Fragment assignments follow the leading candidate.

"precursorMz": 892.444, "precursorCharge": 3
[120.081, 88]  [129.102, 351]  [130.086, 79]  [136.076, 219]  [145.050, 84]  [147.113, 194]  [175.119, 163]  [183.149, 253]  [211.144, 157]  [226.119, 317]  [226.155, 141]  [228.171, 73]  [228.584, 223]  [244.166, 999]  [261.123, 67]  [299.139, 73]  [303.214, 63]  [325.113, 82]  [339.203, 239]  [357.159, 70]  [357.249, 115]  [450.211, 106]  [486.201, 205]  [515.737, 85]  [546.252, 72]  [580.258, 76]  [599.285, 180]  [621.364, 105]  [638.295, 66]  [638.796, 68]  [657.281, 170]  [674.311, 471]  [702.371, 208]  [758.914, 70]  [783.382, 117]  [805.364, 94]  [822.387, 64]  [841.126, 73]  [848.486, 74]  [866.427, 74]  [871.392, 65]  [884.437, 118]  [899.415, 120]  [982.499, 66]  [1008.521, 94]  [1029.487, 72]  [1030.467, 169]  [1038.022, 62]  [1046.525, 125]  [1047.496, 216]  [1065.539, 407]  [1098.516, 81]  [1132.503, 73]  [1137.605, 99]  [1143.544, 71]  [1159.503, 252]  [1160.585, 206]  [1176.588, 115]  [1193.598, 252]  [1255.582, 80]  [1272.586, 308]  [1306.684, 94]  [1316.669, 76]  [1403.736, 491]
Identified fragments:
147.113,y1 +K
244.166,y2 +P
357.249,y3 +I
621.364,y5 +TY
848.486,y7 +NI
1008.521,y8 +C[Carbamidomethyl]
1065.539,y9 +G
1193.598,y10 +Q
1306.684,y11 +L
1403.736,y12 +P
702.371,y12++
758.914,y13++ +L
546.252,b5
674.311,b6 +Q
899.415,b8 +PQ
450.211,b8++
1030.467,b9 +M
515.737,b9++
1159.503,b10 +E
580.258,b10++
1272.586,b11 +L
129.102,y1-H2O
130.086,y1-NH3
226.155,y2-H2O
657.281,b6-NH3
183.149,int(LP-CO)
211.144,int(LP)
226.119,int(QP)
339.203,int(PLQ)
357.159,int(PQM)
486.201,int(PQME)
599.285,int(PQMEL)
136.076,imm Y
Candidate: SSKDQQPQMELPLQGC[Carbamidomethyl]NITYIPK
Confidence in the match: confident, 99%
Alternatives: -
Molecular formula: C115H187N31O38S2; Calculated monoisotopic mass: 2674.3095 Da; Share of listed intensity explained: 70%; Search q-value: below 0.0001; Protein match: Actin filament-associated protein 1 (AFAP1, Q8N556); Species: Homo sapiens; Neutral mass: 2674.310 Da

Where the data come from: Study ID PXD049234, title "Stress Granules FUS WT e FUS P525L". Sample species: Homo sapiens. Conditions of this sample: material: stress granule immunoprecipitate; genotype: FUS P525L; treatment: anti-GFP pull-down (GFP-G3BP1); stress: sodium arsenite 0.5 mM. Protease: trypsin. Instrument: Orbitrap Exploris 480 (fragmentation by HCD).